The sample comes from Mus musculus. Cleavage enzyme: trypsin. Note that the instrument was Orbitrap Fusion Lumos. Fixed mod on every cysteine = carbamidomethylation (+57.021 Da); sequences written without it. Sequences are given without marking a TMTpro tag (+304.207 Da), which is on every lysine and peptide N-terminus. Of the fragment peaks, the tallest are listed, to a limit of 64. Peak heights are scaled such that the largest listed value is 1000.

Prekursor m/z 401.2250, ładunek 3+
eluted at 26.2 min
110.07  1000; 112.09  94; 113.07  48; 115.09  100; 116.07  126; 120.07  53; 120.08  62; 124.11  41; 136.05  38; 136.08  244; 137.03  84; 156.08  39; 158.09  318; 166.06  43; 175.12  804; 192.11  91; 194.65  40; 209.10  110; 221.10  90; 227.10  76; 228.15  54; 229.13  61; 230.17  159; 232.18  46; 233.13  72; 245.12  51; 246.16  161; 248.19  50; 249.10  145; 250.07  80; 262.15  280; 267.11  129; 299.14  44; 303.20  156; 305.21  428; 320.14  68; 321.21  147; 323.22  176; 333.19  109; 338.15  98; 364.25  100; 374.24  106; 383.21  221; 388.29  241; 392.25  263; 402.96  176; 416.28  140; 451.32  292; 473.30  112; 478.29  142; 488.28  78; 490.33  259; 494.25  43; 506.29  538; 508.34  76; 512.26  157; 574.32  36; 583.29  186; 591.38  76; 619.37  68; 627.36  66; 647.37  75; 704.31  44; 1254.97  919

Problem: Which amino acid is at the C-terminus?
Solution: Arginine, R.

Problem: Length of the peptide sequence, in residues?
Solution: The peptide has 8 residues.

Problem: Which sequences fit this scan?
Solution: SNLAEHAR (confidence 0.99)

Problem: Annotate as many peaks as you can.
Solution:
imm H	110.07
imm R-NH3	112.09
y1-NH3	158.09
y1	175.12
y3 2+	192.11
internal HA	209.10
y2-NH3	229.13
y2	246.16
internal EH-H2O	249.10
internal EH	267.11
whole tag	305.21
internal AEH-H2O	320.14
internal AEH	338.15
a1	364.25
y3	383.21
b1	392.25
a2	478.29
b2-H2O	488.28
y4-H2O	494.25
b2	506.29
y4	512.26
y5	583.29
a3	591.38
b3	619.37